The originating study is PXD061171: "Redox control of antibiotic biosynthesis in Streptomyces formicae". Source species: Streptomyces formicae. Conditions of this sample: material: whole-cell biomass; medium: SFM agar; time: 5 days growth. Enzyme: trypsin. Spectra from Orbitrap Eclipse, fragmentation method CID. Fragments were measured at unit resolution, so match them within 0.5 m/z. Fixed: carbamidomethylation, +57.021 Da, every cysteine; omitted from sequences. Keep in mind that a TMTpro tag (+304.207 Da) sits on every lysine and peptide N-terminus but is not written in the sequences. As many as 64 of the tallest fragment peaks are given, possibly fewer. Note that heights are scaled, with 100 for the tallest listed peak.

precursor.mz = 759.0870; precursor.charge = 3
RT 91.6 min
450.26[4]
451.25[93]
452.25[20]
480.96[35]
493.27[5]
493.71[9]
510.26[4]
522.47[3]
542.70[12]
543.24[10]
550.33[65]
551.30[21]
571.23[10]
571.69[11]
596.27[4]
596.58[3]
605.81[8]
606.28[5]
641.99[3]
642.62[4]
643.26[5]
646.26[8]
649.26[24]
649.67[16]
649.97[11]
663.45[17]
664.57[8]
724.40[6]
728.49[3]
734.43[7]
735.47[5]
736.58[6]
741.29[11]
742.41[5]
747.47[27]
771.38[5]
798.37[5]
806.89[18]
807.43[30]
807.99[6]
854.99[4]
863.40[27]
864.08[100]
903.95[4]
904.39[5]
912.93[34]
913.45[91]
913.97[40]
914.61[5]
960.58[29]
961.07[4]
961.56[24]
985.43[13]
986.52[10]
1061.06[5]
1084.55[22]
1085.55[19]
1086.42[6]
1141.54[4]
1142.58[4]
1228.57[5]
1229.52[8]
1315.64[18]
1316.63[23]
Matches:
- FDGFDVVGSSPEALVK: 0.99
Error: -0.1 ppm; Share of listed intensity explained: 52%; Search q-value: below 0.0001; Measured neutral mass: 2274.239 Da
Annotated peaks: y1 451.25, b15++ 913.45, y2 550.33, y6++ 480.96, y6 960.58, b14++ or y5 863.40, b10-H2O++ 649.26, b7 1084.55, y2 isotope 551.30, b7 isotope 1085.55, b13++ 806.89, b10 1315.64, y3 663.45, b6 985.43, b8++ 571.69, b6 isotope 986.52, b9-H2O++ 605.81, y3 isotope 664.57, y4 734.43, b4 771.38, b9 1228.57, b8 1141.54